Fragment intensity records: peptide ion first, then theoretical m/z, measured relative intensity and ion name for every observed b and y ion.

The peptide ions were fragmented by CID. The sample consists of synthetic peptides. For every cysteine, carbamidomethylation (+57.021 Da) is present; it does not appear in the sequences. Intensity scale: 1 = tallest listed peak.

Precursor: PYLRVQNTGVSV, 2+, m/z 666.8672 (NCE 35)
205.118;0.123 y2
261.123;0.065 b2
304.187;0.021 y3
361.208;0.020 y4
374.207;0.041 b3
379.221;0.008 b6(2+)
436.243;0.053 b7(2+)
462.256;0.072 y5
480.267;0.003 y9(2+)
486.767;0.098 b8(2+)
515.277;0.502 b9(2+)
530.309;0.164 b4
536.809;0.009 y10(2+)
564.812;1.000 b10(2+)
576.299;0.109 y6
608.328;0.895 b11(2+)
618.341;0.017 y11(2+)
629.377;0.149 b5
704.357;0.041 y7
757.436;0.455 b6
803.426;0.042 y8
871.478;0.237 b7
959.527;0.058 y9
972.526;0.187 b8
1029.548;0.246 b9
1072.611;0.092 y10
1128.616;0.470 b10
1215.648;0.007 b11
1235.674;0.009 y11

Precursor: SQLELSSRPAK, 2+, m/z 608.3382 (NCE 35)
216.098;0.450 b2
218.150;0.019 y2
315.203;0.267 y3
323.188;0.005 y6(2+)
329.182;0.259 b3
379.730;0.031 y7(2+)
444.251;0.045 y8(2+)
451.241;0.019 b8(2+)
458.225;0.265 b4
471.304;0.148 y4
499.767;0.014 b9(2+)
500.793;0.636 y9(2+)
535.285;0.029 b10(2+)
558.336;0.385 y5
564.822;0.070 y10(2+)
571.309;0.112 b5
645.368;1.000 y6
658.341;0.052 b6
745.373;0.013 b7
758.452;0.906 y7
887.495;0.789 y8
901.474;0.537 b8
998.527;0.004 b9
1000.579;0.670 y9
1069.564;0.166 b10

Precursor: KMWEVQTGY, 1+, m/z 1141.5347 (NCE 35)
340.150;0.014 y3
446.222;0.095 b3
468.209;0.033 y4
567.277;0.048 y5
575.265;0.182 b4
674.333;0.883 b5
696.320;0.044 y6
802.392;0.721 b6
882.399;0.205 y7
903.439;0.896 b7
960.461;1.000 b8
1013.440;0.085 y8

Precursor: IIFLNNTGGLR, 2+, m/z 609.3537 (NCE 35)
175.119;0.012 y1
227.175;0.206 b2
252.150;0.002 y5(2+)
288.203;0.016 y2
309.172;0.001 y6(2+)
345.224;0.042 y3
366.193;0.006 y7(2+)
374.244;0.242 b3
402.246;0.116 y4
422.735;0.006 y8(2+)
487.328;0.247 b4
496.270;1.000 y9(2+)
503.294;0.121 y5
552.812;0.076 y10(2+)
601.371;0.140 b5
617.337;0.151 y6
715.414;0.056 b6
731.379;0.560 y7
816.461;0.035 b7
844.464;0.319 y8
873.483;0.010 b8
930.504;0.009 b9
991.532;0.863 y9
1043.588;0.037 b10
1104.616;0.006 y10

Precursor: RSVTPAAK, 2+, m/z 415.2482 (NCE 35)
147.113;0.063 y1
193.624;0.006 y4(2+)
218.150;0.069 y2
244.140;0.161 b2
244.147;0.161 y5(2+)
271.158;0.018 b5(2+)
289.187;0.013 y3
293.682;0.098 y6(2+)
337.198;1.000 y7(2+)
342.195;0.036 b7(2+)
343.209;0.042 b3
386.240;0.051 y4
444.257;0.014 b4
487.287;0.036 y5
541.309;0.014 b5
586.356;0.403 y6
612.346;0.046 b6
673.388;0.023 y7
683.383;0.054 b7

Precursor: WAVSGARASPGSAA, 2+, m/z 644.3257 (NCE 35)
248.124;0.008 y3
258.124;0.142 b2
305.146;0.010 y4
357.192;0.125 b3
394.206;0.014 y9(2+)
400.214;0.032 b8(2+)
402.198;0.692 y5
444.224;0.051 b4
466.233;0.048 y11(2+)
489.230;0.109 y6
492.257;0.030 b10(2+)
501.246;0.049 b5
515.767;0.115 y12(2+)
560.267;0.052 y7
564.283;0.448 b12(2+)
572.283;0.073 b6
599.802;1.000 b13(2+)
716.369;0.080 y8
728.384;0.086 b7
787.406;0.062 y9
799.421;0.116 b8
844.427;0.133 y10
886.453;0.970 b9
931.459;0.331 y11
983.506;0.017 b10
1030.528;0.188 y12
1040.527;0.025 b11
1101.565;0.053 y13
1127.559;0.040 b12

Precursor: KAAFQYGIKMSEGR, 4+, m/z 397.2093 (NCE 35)
136.092;0.103 b3(2+)
175.119;0.052 y1
181.095;0.006 y3(2+)
200.139;0.025 b2
209.626;0.014 b4(2+)
224.611;0.009 y4(2+)
232.140;0.199 y2
236.455;0.005 y6(3+)
271.176;0.045 b3
273.655;0.443 b5(2+)
274.150;0.443 y7(3+)
290.131;0.015 y5(2+)
293.157;0.105 y8(3+)
336.527;0.013 b9(3+)
347.511;0.280 y9(3+)
354.179;0.134 y6(2+)
355.187;0.218 b6(2+)
361.183;0.053 y3
380.207;0.141 b10(3+)
383.698;0.198 b7(2+)
390.197;0.027 y10(3+)
409.218;0.024 b11(3+)
410.721;0.150 y7(2+)
418.245;0.185 b4
439.220;0.893 y11(3+)
439.232;0.893 y8(2+)
440.240;0.551 b8(2+)
448.215;0.079 y4
452.232;0.055 b12(3+)
471.239;0.064 b13(3+)
504.287;0.077 b9(2+)
520.763;1.000 y9(2+)
546.303;0.323 b5
569.807;0.025 b10(2+)
579.255;0.016 y5
584.793;0.012 y10(2+)
613.324;0.009 b11(2+)
658.327;0.014 y11(2+)
706.356;0.004 b13(2+)
707.350;0.015 y6
709.367;0.016 b6
729.364;0.001 y13(2+)
766.388;0.004 b7
820.435;0.001 y7
879.472;0.001 b8
1007.567;0.001 b9